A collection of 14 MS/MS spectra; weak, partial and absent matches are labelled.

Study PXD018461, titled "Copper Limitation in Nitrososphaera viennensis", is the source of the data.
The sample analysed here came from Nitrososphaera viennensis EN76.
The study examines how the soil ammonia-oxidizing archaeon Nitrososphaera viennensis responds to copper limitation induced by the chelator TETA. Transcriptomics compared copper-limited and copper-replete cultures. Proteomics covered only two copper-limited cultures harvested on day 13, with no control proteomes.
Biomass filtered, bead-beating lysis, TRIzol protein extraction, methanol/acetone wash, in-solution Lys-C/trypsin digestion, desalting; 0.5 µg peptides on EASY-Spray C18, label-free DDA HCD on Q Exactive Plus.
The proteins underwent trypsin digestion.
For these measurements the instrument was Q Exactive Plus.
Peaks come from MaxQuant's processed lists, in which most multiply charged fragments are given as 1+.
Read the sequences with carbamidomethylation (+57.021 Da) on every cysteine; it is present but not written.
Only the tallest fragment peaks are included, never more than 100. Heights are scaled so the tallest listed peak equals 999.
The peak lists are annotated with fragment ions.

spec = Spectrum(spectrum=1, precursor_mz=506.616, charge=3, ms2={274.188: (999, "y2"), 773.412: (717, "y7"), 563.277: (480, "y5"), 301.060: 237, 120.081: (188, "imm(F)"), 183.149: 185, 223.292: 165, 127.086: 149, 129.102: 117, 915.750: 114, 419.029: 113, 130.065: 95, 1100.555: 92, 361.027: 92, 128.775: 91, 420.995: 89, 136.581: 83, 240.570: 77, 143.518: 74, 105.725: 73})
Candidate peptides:
- VSIFINAPLSSDVR, probability 60%

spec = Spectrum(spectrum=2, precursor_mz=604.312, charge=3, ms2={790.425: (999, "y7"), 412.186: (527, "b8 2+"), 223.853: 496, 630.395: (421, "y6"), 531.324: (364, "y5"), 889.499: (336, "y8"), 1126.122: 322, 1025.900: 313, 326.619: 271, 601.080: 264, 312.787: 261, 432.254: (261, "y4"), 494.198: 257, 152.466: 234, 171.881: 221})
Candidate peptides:
- SSHKPGNDVVCVVSAVR, probability 90%

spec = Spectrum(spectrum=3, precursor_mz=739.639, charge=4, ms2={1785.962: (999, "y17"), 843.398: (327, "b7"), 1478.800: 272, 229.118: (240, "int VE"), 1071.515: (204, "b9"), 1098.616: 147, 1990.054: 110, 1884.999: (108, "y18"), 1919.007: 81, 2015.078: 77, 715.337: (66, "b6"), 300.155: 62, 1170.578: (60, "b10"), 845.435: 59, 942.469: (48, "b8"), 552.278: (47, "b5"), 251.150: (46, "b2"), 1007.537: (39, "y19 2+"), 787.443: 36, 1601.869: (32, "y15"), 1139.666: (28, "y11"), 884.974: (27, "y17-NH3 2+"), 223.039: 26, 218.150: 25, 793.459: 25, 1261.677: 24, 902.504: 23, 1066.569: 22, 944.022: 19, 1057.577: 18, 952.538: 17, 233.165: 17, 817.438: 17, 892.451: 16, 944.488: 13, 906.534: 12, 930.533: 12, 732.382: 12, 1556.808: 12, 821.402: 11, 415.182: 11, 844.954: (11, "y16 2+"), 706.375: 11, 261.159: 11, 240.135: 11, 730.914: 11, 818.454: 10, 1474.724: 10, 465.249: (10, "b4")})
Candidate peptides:
- HLVDSYQVEVPSGYIEKGEAPLAAARR, probability 90%

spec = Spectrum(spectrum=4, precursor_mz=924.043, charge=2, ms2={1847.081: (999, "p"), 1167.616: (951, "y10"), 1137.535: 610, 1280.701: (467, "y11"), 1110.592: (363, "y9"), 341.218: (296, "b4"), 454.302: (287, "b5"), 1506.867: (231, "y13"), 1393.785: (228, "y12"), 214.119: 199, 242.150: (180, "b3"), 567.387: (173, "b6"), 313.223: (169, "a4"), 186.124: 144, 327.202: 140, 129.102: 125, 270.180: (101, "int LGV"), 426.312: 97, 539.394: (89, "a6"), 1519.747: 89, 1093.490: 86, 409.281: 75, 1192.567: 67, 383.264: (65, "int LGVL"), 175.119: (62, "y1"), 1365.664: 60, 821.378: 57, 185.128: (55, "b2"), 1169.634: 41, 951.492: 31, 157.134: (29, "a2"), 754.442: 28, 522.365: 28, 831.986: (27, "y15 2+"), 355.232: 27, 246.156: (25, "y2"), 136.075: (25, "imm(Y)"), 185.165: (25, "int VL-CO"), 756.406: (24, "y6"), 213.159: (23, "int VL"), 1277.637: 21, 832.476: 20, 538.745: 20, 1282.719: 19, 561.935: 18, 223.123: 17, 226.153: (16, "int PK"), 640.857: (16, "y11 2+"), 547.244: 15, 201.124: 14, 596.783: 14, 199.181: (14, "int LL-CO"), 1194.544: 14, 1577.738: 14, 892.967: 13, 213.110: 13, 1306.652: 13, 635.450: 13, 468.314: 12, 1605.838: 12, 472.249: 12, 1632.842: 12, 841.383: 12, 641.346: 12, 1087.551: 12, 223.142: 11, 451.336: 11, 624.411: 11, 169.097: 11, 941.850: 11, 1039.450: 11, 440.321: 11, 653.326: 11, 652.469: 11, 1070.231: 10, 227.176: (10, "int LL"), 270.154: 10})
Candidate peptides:
- ALGVLLLGPKEYYALAR, probability 99%

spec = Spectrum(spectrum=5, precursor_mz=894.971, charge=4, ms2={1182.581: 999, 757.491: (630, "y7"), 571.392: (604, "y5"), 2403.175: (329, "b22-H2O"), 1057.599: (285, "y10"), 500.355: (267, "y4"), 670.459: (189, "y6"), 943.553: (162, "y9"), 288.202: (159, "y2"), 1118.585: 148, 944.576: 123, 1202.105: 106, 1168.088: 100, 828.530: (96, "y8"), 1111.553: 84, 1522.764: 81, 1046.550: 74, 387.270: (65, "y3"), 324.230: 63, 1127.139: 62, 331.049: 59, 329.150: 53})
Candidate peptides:
- SGGTPEEIKPFVDQLRSYDTLSVNDASVAIVLR, probability 90%

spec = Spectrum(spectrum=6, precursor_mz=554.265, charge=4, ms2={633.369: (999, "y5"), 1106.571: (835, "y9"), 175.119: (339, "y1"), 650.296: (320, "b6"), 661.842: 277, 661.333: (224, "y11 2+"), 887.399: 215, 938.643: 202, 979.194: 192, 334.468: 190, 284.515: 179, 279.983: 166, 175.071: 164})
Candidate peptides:
- FKGDMADQNTAMRDPTLFR, probability 90%

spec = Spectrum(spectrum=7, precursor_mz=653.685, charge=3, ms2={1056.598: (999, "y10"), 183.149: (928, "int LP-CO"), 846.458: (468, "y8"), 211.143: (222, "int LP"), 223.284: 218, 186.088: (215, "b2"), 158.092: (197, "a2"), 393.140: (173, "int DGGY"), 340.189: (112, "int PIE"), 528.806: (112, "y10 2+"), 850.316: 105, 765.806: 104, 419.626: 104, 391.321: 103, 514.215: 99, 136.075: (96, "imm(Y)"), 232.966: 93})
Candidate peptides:
- NAVDGGYLLPIEIDAATVK, probability 60%

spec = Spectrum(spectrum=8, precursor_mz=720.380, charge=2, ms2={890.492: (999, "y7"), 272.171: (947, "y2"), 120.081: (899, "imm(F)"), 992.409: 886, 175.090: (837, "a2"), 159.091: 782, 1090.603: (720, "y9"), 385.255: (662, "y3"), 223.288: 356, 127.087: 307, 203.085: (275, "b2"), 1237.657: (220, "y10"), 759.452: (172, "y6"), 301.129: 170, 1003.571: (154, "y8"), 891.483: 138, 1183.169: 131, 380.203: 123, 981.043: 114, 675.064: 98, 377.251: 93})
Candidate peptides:
- AMFSIMNFLLPR, probability 99%

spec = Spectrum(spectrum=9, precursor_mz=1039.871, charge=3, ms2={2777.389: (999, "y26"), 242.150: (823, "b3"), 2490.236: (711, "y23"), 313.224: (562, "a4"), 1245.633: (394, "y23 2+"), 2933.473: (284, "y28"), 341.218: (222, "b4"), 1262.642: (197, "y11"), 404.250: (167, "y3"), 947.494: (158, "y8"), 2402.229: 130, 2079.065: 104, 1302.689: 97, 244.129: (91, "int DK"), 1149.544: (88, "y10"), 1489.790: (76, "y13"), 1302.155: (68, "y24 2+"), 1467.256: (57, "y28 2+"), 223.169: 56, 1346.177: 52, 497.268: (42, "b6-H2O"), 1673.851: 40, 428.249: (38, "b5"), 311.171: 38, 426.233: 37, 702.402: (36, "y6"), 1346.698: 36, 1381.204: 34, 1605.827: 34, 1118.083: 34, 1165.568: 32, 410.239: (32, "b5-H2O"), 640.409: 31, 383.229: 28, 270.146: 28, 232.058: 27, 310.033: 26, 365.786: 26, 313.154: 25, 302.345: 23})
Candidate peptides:
- ALGVSSISDDELAAALDKVISDNMAQVKEK, probability 90%

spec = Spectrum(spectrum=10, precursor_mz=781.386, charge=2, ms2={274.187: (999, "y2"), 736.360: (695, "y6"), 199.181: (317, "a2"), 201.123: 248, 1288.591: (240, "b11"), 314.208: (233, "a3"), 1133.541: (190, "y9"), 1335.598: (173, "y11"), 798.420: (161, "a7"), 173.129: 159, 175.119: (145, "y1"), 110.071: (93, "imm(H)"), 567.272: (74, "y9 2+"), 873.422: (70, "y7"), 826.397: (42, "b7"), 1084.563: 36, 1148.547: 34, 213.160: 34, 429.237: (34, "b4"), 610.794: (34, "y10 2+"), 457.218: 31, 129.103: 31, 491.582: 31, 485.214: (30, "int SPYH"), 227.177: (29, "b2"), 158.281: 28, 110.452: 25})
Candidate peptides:
- IIDSPYHPYSDVR, probability 99%

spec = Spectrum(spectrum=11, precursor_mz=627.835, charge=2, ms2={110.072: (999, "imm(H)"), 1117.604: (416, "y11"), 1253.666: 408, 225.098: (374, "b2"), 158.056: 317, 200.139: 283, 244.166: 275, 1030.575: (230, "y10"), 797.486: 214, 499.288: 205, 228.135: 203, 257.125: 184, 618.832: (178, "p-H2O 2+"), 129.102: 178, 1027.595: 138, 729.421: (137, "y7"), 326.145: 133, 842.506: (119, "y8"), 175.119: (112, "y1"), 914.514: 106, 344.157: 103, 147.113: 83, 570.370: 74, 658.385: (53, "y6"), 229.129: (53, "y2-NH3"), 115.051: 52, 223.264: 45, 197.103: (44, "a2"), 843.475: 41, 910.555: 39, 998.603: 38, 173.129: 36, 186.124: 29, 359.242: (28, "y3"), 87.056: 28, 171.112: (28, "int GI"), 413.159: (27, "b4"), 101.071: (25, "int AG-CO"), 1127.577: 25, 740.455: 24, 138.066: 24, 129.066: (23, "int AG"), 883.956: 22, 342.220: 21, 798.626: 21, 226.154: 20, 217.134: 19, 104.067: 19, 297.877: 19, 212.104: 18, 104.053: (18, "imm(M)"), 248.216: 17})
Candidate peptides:
- HSGMLAGIELAR, probability 99%

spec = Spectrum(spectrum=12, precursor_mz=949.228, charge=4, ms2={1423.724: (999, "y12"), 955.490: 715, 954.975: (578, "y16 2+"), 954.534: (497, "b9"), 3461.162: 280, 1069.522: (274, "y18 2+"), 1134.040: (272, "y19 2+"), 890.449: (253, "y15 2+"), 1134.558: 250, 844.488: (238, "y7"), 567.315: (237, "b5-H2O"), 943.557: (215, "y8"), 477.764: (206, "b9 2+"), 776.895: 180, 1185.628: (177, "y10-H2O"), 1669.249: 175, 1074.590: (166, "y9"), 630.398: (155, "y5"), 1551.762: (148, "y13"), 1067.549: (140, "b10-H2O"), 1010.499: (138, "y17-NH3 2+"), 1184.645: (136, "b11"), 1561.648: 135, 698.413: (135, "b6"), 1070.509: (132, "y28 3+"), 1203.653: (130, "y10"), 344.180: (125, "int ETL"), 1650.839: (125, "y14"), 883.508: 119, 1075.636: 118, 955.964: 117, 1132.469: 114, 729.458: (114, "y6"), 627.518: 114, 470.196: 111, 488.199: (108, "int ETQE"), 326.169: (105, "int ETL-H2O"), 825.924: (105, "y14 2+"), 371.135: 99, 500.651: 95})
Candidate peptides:
- EIDKVLGQAMVETLETQEEVQGYEMVDVKEVVR, probability 99%

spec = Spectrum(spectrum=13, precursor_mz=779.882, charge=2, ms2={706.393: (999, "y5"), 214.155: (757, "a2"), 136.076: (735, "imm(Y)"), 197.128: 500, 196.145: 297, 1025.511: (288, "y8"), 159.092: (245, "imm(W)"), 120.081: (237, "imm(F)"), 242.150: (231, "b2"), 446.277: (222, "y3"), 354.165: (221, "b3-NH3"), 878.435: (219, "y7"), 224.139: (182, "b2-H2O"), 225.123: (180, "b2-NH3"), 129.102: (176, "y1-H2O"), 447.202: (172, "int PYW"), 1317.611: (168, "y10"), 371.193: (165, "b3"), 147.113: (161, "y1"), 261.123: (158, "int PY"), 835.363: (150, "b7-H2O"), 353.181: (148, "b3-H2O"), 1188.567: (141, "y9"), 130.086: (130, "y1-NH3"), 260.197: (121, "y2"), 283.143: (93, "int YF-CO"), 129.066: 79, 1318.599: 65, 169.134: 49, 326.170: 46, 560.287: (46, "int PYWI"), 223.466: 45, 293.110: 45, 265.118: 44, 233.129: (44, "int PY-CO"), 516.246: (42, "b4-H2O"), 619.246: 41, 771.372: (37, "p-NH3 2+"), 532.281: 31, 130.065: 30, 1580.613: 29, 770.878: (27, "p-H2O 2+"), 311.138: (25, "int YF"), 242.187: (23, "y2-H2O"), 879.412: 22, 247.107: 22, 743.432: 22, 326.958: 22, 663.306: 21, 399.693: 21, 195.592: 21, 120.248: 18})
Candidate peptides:
- QIEYFGDPYWIK, probability 99%

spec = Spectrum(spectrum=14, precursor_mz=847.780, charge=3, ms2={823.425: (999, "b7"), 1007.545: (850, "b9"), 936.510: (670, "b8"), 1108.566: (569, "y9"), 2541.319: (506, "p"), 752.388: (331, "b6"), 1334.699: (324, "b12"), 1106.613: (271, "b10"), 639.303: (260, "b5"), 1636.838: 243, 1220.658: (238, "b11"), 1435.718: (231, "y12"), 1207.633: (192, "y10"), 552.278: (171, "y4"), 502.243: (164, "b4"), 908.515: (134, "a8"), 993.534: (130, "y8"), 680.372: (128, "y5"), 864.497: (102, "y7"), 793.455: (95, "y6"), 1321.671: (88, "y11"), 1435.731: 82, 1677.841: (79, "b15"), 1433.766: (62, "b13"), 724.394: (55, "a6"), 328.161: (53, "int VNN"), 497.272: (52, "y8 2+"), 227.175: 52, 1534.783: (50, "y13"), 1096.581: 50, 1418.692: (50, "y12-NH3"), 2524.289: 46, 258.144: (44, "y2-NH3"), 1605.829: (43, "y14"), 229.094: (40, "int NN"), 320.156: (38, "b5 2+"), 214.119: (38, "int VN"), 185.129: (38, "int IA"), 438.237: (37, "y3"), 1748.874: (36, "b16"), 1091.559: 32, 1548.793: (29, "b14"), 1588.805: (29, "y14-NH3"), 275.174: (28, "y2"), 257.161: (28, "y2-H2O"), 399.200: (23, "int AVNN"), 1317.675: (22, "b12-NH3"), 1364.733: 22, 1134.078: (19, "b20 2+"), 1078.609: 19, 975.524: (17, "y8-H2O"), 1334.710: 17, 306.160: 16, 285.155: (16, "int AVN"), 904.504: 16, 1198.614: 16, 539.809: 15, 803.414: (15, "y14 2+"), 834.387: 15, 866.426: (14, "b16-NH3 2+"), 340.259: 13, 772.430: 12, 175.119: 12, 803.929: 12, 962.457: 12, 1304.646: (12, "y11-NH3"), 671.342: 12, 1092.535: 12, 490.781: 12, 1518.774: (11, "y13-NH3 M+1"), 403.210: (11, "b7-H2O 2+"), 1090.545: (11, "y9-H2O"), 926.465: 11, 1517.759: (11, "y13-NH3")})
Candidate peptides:
- MRVDHIAIAVNNVDEALKNYQK, probability 99%